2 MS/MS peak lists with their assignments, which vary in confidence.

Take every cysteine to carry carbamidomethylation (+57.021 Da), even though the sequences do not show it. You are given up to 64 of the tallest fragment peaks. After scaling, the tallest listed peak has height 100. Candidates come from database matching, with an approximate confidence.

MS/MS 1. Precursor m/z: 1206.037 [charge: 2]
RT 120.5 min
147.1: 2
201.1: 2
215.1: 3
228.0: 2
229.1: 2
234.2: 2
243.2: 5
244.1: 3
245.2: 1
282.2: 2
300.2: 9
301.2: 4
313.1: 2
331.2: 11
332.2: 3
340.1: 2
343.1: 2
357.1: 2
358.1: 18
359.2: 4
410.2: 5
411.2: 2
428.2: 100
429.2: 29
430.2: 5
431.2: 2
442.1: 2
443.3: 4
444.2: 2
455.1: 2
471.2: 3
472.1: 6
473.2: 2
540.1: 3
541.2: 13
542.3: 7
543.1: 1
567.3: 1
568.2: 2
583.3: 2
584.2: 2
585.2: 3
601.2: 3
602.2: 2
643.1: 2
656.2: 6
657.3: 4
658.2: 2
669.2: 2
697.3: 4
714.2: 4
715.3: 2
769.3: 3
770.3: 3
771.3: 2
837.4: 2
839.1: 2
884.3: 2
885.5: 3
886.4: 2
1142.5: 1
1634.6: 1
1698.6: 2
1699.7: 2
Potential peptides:
- IEDLNEGM(+15.99)DFDTMDIDLPPSK | 60%
- IEDLNEGMDFDTM(+15.99)DIDLPPSK | 40%
Species: Mus musculus
What each peak is (first sequence): 428.2 y4, 429.2 y4 iso1, 358.1 b3, 541.2 y5, 331.2 y3, 656.2 y6, 243.2 b2, 410.2 y4-H2O, 359.2 b3 iso1, 714.2 b6, 443.3 a4, 697.3 b6-NH3, 215.1 a2, 769.3 y7, 585.2 b5, 471.2 b4, 568.2 b5-NH3, 234.2 y2, 884.3 y8, 340.1 b3-H2O, 147.1 y1, 567.3 b5-H2O

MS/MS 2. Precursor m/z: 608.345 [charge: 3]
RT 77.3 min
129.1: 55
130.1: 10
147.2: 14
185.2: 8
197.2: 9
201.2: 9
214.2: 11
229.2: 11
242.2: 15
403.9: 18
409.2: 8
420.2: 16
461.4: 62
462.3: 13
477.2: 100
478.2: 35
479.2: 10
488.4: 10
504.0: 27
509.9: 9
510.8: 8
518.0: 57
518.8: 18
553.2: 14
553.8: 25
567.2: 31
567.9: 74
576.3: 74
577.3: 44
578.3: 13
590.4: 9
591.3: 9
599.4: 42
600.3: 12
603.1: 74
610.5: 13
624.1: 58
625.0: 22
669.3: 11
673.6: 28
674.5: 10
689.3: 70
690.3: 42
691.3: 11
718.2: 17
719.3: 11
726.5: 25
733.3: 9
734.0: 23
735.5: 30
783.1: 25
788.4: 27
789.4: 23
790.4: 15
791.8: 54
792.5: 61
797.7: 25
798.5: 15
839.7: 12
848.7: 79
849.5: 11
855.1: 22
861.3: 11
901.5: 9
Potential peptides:
- TKFAPIMITM(+15.99)PKTSLK | 50%
- something unlisted | 50%
What each peak is: 576.3 y5, 461.4 y8++, 624.1 b11++, 518.0 y9++, 129.1 y1-H2O, 797.7 y14++, 242.2 y2-H2O, 147.2 y1

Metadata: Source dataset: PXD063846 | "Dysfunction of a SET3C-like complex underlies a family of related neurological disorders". Sample organism: Mus musculus. Sample details: material: cells; treatment: bait: wild-type EGFP-ANKRD11. Protein cleavage by trypsin. Which fragmentation method? HCD. Fragment tolerance: 0.5 m/z.